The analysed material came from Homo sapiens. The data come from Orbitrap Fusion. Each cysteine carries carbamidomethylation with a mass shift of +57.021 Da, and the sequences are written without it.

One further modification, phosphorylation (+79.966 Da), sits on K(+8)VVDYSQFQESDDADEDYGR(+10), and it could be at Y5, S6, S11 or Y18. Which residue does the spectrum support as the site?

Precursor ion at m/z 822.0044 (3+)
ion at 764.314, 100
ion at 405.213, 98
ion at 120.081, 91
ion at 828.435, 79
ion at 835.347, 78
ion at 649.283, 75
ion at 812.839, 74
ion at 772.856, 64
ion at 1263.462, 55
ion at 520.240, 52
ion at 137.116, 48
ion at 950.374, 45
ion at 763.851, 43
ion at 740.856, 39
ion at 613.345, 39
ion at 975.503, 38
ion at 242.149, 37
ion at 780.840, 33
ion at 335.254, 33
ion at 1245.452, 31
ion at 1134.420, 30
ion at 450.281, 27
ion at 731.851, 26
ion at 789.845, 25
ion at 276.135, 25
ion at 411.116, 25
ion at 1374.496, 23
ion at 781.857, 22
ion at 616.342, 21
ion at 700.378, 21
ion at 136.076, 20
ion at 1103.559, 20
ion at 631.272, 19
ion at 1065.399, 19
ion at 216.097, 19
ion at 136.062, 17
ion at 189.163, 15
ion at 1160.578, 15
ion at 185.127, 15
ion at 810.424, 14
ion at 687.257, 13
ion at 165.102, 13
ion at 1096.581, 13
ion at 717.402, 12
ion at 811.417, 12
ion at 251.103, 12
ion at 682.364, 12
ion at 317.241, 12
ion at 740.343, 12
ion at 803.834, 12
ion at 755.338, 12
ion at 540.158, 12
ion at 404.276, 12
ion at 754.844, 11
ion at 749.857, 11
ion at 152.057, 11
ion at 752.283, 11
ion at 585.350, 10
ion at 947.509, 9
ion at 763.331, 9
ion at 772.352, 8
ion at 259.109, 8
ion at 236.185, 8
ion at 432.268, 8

Modification site S11, peptide K(+8)VVDYSQFQES(ph)DDADEDYGR(+10). There is a fit between b6 at 700.378, b7 at 828.435 and b8 at 975.503 and S11, and none between b6 at 700.378, b7 at 828.435 and b8 at 975.503 and S6. There is a fit between b5 at 613.345, b7 at 828.435 and b8 at 975.503 and S11, and none between b5 at 613.345, b7 at 828.435 and b8 at 975.503 and Y5. ion(s): y3 at 405.213, y6 at 764.314 and y7 at 835.347 | fits: S11 | does not fit: Y18.

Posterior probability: 99%
Peak annotations:
120.081: imm. F
136.076: imm. Y
185.127: y1
216.097: int. SQ
236.185: b2
242.149: y2
251.103: int. YS
276.135: int. QF
317.241: b3-H2O
335.254: b3
405.213: y3
432.268: b4-H2O
450.281: b4
520.240: y4
585.350: a5
613.345: b5
631.272: y5-H2O
649.283: y5
682.364: b6-H2O
700.378: b6
764.314: y6
810.424: b7-H2O
811.417: b7-H2O isotope
828.435: b7
835.347: y7
947.509: a8
950.374: y8
975.503: b8
1065.399: y9
1103.559: b9
1134.420: y10-H3PO4
1263.462: y11-H3PO4